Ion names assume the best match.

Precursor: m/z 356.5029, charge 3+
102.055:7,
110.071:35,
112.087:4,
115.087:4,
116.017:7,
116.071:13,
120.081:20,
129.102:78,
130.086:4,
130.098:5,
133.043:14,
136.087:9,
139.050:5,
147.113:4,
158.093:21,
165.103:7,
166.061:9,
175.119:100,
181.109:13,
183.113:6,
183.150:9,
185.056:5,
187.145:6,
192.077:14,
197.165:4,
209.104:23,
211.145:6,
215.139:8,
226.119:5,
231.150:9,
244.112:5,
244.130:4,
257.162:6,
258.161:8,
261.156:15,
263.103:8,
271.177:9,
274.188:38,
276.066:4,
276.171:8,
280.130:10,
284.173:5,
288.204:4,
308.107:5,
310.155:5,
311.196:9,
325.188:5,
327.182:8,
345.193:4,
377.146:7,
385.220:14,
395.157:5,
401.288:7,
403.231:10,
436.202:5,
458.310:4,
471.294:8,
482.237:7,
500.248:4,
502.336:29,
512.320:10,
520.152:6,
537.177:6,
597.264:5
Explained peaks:
y1 +R 175.119
y2 +V 274.188
y3 +E 403.231
b2 +KF 276.171
b3 +C[Carbamidomethyl] 436.202
y1-NH3 158.093
y2-NH3 257.162
y3-H2O 385.220
y4-NH3 500.248
b2-H2O 258.161
int(FC[Carbamidomethyl]DN) 537.177
imm(E) 102.055
imm(R-NH3) 112.087
imm(F) 120.081
imm(C(cam)) 133.043
Proposed peptide: KFC[Carbamidomethyl]DNEVR
Estimated probability: 99%
PTMs: carbamidomethylation on C3 | Error: +0.3 ppm | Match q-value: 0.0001 | Organism: Fusobacterium nucleatum | Measured neutral mass: 1066.487 Da

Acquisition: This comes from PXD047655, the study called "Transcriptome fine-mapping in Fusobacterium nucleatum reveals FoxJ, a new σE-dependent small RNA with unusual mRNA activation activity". The material is from Fusobacterium nucleatum subsp. nucleatum ATCC 23726. Sample details: strain: ATCC 23726; material: cells; genome: NZ_CP028109.1. Enzymatic digestion was performed using trypsin. The instrument in this experiment was Orbitrap Fusion; ions were fragmented by HCD.